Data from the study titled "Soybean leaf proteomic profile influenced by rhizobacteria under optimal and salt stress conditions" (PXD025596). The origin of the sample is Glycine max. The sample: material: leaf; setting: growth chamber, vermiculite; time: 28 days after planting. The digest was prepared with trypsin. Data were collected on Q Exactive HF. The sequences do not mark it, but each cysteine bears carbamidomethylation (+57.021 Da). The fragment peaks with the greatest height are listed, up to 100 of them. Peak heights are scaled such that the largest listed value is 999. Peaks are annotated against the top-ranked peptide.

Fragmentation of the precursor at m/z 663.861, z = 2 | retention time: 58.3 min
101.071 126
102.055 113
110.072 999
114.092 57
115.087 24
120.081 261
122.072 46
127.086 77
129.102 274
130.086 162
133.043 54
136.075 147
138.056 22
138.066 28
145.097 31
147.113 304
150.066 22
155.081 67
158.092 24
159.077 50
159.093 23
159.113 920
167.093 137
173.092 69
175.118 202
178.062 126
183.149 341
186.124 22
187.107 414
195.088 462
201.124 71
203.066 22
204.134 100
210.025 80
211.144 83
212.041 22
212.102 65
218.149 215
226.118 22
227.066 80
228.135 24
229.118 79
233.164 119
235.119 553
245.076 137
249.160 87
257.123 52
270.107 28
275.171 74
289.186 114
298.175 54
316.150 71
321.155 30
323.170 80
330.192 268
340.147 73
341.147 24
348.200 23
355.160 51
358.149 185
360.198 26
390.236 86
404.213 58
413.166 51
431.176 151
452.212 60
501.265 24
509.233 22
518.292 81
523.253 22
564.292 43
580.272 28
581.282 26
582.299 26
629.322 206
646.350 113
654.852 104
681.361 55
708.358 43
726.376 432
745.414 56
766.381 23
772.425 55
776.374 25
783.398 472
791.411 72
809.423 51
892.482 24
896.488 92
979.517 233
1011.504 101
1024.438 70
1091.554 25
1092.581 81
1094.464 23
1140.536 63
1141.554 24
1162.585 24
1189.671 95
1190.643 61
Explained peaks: {"immonium Q": 101.071, "immonium H": 110.072, "immonium F": 120.081, "y1-H2O": 129.102, "y1-NH3": 130.086, "y1": 147.113, "y2-NH3": 201.124, "y2": 218.149, "b2": 235.119, "y3": 289.186, "int. PIS": 298.175, "b3-H2O": 330.192, "b3": 348.200, "y4": 390.236, "y5-NH3": 501.265, "y5": 518.292, "b5-H2O": 564.292, "b5": 582.299, "y6-NH3": 629.322, "y6": 646.350, "prec-H2O²⁺": 654.852, "b6": 681.361, "y7": 745.414, "b7-H2O": 791.411, "b7": 809.423, "y8": 892.482, "y9": 979.517, "b10-H2O": 1091.554, "b11-H2O": 1162.585, "y11": 1189.671}
First choice: HPISFVQQTAAK
Confidence: 0.99
Modifications: none; Chemical formula: C60H95N17O17; Monoisotopic mass: 1325.7092 Da; Share of listed intensity explained: 40%; Bonds covered: 11 of 11; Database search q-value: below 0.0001; Stretches of unproven order: none
Probably mixed in: SVEDLGPPQEAGK [z=2] - b2 187.107, y2 204.134, y3 275.171, b3 316.150, y4 404.213, b4 431.176, y7 726.376, y8 783.398, y10 1011.504